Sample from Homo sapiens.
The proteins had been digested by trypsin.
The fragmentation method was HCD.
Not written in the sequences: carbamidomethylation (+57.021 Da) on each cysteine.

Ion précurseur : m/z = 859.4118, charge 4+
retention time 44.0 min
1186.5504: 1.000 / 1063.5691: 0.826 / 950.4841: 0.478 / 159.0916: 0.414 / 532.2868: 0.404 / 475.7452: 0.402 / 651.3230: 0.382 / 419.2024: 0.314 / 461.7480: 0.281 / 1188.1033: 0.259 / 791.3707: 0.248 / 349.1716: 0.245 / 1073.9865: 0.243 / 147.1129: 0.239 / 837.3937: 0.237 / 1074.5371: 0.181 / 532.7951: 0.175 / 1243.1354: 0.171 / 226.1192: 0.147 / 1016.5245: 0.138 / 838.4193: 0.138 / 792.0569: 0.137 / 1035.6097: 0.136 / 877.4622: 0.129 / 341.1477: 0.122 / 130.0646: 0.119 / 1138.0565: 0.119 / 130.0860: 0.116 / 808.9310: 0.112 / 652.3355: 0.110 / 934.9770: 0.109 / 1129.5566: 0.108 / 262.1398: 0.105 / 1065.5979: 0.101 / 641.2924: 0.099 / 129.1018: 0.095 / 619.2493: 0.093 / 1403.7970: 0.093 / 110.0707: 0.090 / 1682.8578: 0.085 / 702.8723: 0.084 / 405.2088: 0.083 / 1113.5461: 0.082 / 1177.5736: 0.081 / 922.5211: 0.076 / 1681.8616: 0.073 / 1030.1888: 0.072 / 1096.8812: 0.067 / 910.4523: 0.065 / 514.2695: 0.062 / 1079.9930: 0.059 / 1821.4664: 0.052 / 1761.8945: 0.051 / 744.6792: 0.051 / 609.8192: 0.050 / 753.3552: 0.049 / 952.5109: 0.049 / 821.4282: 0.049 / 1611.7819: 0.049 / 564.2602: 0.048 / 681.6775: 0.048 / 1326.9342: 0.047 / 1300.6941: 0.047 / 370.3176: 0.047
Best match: DEIRHWILPQDYDHAQAEARHLVYESDK, very likely
Modified residues: none | Formula: C152H224N44O48 | Calculated mass: 3433.6440 Da | Source protein: Reticulocalbin-1 (RCN1, Q15293) | Organism: Homo sapiens | Residues the ladder does not order: D1-H5, P9-Q10, D11-E25
Ions assigned: y(20)^2+ at 1186.5504, b(8) at 1063.5691, b(7) at 950.4841, imm. W at 159.0916, b(8)^2+ at 532.2868, b(7)^2+ at 475.7452, b(5) at 651.3230, b(6)^2+ at 419.2024, y(20)^3+ at 791.3707, y(3) at 349.1716, y(18)^2+ at 1073.9865, y(1) at 147.1129, b(6) at 837.3937, PQ internal at 226.1192, PQD internal at 341.1477, y(1)-NH3 at 130.0860, y(9)-NH3 at 1129.5566, y(2) at 262.1398, y(1)-H2O at 129.1018, imm. H at 110.0707